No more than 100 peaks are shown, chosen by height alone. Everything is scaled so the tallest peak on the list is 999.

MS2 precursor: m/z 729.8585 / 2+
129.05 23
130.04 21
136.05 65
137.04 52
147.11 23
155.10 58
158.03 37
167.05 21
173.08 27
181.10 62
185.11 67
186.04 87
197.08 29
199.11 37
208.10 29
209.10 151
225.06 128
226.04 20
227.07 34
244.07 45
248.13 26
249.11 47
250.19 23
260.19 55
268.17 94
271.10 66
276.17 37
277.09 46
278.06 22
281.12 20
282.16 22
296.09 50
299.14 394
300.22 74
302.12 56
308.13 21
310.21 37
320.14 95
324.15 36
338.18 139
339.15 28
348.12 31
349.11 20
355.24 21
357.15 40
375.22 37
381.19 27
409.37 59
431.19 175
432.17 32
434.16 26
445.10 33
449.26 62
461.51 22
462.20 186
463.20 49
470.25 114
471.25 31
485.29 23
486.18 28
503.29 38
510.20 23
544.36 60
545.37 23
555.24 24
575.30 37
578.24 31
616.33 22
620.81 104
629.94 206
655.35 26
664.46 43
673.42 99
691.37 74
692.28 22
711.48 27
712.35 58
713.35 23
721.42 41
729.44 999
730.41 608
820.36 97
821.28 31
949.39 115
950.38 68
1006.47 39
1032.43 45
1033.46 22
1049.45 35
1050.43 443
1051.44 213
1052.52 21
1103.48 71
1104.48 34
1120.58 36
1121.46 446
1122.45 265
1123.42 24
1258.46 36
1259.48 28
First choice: ISHATEELETYR[+10.0083]
Estimated confidence: 0.99
Lower-ranked matches: none in contention
Calculated monoisotopic mass: 1457.7026 Da
Bond coverage: 11 of 11
Neutral mass: 1457.702 Da
Order not shown by the fragments: none
Assignments: imm Y at 136.05; y1-H2O at 167.05; a2 at 173.08; y1 at 185.11; a3 at 310.21; b3-H2O at 320.14; b3 at 338.18; y2 at 348.12; a4 at 381.19; y3-H2O at 431.19; y3 at 449.26; b5 at 510.20; y4 at 578.24; y10++ at 629.94; y11++ at 673.42; y5 at 691.37; y5 isotope at 692.28; y6 at 820.36; y6 isotope at 821.28; y7 at 949.39; y7 isotope at 950.38; y8-H2O at 1032.43; y8 at 1050.43; y8 isotope at 1051.44; y9-H2O at 1103.48; y9 at 1121.46; y9 isotope at 1122.45; y10 at 1258.46; y10 isotope at 1259.48

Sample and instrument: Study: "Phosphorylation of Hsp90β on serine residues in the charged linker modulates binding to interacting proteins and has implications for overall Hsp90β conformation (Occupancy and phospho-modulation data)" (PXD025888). Organism(s): Homo sapiens. The mass spectrometer used for acquisition was Orbitrap Fusion. Fragments were measured at unit resolution, so match them within 0.5 m/z.